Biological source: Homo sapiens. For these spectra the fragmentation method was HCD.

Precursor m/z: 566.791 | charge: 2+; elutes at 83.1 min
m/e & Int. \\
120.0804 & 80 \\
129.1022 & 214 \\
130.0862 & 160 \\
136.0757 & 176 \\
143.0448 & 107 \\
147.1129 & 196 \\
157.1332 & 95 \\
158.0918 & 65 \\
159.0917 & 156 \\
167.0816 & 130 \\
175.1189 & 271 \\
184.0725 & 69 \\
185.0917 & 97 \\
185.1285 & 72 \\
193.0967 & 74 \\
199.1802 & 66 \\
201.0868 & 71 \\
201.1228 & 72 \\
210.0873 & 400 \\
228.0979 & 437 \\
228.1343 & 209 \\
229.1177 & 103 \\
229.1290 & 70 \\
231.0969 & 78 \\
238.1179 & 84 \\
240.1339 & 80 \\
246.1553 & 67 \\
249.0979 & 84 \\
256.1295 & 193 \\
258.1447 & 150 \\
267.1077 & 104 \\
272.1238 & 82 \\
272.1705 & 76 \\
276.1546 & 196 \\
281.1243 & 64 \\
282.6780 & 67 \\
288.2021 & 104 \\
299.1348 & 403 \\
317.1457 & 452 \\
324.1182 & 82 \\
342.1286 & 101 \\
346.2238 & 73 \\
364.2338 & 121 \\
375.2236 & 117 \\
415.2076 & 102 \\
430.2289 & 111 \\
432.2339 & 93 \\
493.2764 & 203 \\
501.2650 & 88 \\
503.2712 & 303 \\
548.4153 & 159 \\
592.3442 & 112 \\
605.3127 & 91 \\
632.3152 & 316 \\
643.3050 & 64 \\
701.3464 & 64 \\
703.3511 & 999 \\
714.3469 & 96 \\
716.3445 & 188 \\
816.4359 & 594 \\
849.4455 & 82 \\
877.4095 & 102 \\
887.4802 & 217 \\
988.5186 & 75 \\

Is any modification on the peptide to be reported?
Yes, it carries carbamylation on the N-terminus.

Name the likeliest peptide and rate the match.
[Carbamyl]-TTAIAEAWAR 99%

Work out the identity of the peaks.
- internal-AI-CO, 157.13
- y1-NH3, 158.09
- Imm-W, 159.09
- y1, 175.12
- internal-AI, 185.13
- internal-AE, 201.09
- b2-H2O, 228.10
- y2-NH3, 229.13
- y2, 246.16
- internal-AEA, 272.12
- b3-H2O, 299.13
- b3, 317.15
- y3-NH3, 415.21
- b4, 430.23
- y3, 432.23
- b5, 501.27
- y4, 503.27
- y5, 632.32
- b7, 701.35
- y6, 703.35
- y7, 816.44
- y8, 887.48
- y9, 988.52